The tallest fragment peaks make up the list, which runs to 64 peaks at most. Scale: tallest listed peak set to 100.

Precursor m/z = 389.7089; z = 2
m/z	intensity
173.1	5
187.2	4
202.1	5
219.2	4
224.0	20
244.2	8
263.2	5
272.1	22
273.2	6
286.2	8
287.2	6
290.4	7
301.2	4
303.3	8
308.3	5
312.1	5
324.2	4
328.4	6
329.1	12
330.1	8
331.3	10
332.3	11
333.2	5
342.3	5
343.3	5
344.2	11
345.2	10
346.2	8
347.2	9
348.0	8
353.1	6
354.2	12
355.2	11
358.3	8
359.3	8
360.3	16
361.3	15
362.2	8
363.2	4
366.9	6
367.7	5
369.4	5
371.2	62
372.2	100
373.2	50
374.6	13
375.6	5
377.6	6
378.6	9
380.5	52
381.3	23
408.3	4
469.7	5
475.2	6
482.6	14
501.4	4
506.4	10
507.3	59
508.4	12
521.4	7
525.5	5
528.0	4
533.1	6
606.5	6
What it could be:
1. DGVVNFK, probability 85%
2. something unlisted, probability 15%
Mods: none; Precursor error: +1.5 ppm; Order not fixed by the main ion series: N5-K7
Fragment ions: b2 = 173.1, a3 = 244.2, b3 = 272.1, y6²⁺ = 332.3, b4-H2O = 353.1, b4 = 371.2, prec-H2O²⁺ = 380.5, y3 = 408.3, y4 = 507.3, y4 isotope = 508.4

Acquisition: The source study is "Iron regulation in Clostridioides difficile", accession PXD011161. The biological material was derived from Clostridioides difficile 050-P50-2011. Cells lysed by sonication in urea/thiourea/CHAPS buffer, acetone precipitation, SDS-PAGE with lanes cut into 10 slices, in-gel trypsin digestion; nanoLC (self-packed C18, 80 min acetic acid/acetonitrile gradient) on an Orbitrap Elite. Sample conditions: material: cells (cytoplasmic proteome); genotype: wild type; treatment: low iron; dose: 0.2 µM iron; time: exponential growth phase; medium: Clostridium difficile minimal medium (CDMM). The peptides result from digestion with trypsin. Instrument: LTQ Orbitrap Elite; fragmentation: CID. Low-resolution MS/MS; allow 0.5 m/z on fragment masses.